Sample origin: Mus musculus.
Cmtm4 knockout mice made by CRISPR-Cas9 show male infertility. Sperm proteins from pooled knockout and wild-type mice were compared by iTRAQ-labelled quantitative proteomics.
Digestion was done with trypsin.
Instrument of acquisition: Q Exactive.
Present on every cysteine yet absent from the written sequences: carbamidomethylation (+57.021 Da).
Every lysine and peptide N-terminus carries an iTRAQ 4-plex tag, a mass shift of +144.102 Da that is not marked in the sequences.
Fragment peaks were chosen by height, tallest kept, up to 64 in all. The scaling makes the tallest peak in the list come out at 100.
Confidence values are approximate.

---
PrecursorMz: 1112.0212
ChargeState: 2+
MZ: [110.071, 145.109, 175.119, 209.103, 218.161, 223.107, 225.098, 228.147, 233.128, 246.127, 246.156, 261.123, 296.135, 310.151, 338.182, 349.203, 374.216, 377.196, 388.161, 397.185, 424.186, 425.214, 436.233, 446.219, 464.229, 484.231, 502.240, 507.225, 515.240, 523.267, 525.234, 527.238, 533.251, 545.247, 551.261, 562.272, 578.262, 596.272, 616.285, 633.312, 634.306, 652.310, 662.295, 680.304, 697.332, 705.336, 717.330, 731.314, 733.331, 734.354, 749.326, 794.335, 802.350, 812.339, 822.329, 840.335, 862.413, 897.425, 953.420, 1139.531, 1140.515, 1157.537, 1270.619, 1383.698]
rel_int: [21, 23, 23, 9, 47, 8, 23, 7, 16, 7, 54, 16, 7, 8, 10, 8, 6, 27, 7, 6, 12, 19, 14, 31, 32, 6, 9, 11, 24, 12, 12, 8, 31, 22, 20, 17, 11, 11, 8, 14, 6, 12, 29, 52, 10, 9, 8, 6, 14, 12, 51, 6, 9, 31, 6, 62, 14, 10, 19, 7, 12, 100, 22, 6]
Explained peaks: y9 (1157.54), b6 (840.34), b1 (246.16), b5 (680.30), a1 (218.16), b3 (464.23), b4-H2O (533.25), b3-H2O (446.22), a6 (812.34), b5-H2O (662.30), b2 (377.20), intact tag (145.11), int HS (225.10), y1 (175.12), y4-NH3 (545.25), y10 (1270.62), immonium H (110.07), b4 (551.26), b7 (953.42), y3 (425.21), y4 (562.27), int PY (261.12), int PY-CO (233.13), y5 (633.31), a3 (436.23), int PYYTAH (733.33), a4 (523.27), a5 (652.31), int PYY (424.19), int PYYT (525.23), y6 (734.35), y9-NH3 (1140.52), int PYYTA (596.27), y2 (338.18), y7 (897.43), int AH (209.10), y5-NH3 (616.29), a2 (349.20), y6-NH3 (717.33), int TAH (310.15), y9-H2O (1139.53), int AHS (296.14), int HSY (388.16), b6-H2O (822.33), y11 (1383.70), int TAHS (397.19)
Putative IDs: {"TMSSECLLPYYTAHSYR": "99%"}
Chemical formula: C95[13C]3H147N24[15N]O30S2
Theoretical neutral mass: 2222.0258 Da
Backbone bonds with an ion: 15 of 16
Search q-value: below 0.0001
Source protein: Golgi-associated RAB2B interactor protein 3 (Garin3, Q5STT6)
Position in protein: 7-23
Neutral mass: 2222.028 Da